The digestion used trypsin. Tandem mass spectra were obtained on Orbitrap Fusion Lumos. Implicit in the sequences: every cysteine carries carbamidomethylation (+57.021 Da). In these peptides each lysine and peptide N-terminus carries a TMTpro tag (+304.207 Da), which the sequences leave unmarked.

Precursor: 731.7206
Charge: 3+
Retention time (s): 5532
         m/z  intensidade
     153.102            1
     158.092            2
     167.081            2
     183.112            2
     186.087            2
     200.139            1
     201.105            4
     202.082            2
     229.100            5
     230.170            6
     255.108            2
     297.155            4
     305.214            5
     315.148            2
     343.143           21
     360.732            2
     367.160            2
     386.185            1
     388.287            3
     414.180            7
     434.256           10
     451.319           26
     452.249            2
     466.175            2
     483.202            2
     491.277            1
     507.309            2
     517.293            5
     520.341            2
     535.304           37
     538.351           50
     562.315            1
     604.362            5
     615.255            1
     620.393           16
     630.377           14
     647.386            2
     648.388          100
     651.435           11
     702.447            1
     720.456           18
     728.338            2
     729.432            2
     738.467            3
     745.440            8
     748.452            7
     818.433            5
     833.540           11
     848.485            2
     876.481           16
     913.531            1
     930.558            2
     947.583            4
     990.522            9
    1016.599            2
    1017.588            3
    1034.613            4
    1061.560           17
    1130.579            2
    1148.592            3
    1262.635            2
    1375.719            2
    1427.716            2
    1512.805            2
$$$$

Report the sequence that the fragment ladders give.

Precursor m/z = 731.7206, charge = 3+, neutral mass = 2192.140 Da.

From a start of water plus a proton (19.018), the y ions read from the C-terminal end:
y1 451.319: +432.301 = K(+304.21)
y2 538.351: +87.032 = S
y3 651.435: +113.084 = L/I
y4 818.433: +166.998 = S(+79.97)
Difference between MH+ and the last y ion: 1374.71 = an open gap

Beginning at a proton (1.007), read the b ions from the N-terminus:
b1 434.256: +433.249 = E with the terminal +304.21
b2 535.304: +101.048 = T
b3 648.388: +113.084 = L/I
b4 745.440: +97.052 = P
b5 876.481: +131.041 = M
b6 990.522: +114.041 = N
b7 1061.560: +71.038 = A
b8 1148.592: +87.032 = S
b9 1262.635: +114.043 = N
b10 1375.719: +113.084 = L/I

Sequence matched: ETIPMNASNLS[Phospho]LSK (theoretical mass 2192.141 Da). These steps cannot tell L from I.

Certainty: high, 99%
Ion assignments:
| m/z | ion |
|---|---|
| 158.092 | int(NA-CO) |
| 186.087 | int(NA) |
| 201.105 | int(PM-CO) |
| 202.082 | int(SN) |
| 229.100 | int(PM) |
| 305.214 | whole tag |
| 343.143 | int(PMN) |
| 360.732 | y4-H3PO4^2 |
| 414.180 | int(PMNA) |
| 434.256 | b1 |
| 451.319 | y1 |
| 507.309 | a2 |
| 517.293 | b2-H2O |
| 520.341 | y2-H2O |
| 535.304 | b2 |
| 538.351 | y2 |
| 615.255 | int(PMNASN) |
| 620.393 | a3 |
| 630.377 | b3-H2O |
| 648.388 | b3 |
| 651.435 | y3 |
| 720.456 | y4-H3PO4 |
| 745.440 | b4 |
| 818.433 | y4 |
| 833.540 | y5-H3PO4 |
| 848.485 | a5 |
| 876.481 | b5 |
| 947.583 | y6-H3PO4 |
| 990.522 | b6 |
| 1034.613 | y7-H3PO4 |
| 1061.560 | b7 |
| 1130.579 | b8-H2O |
| 1148.592 | b8 |
| 1262.635 | b9 |
| 1375.719 | b10 |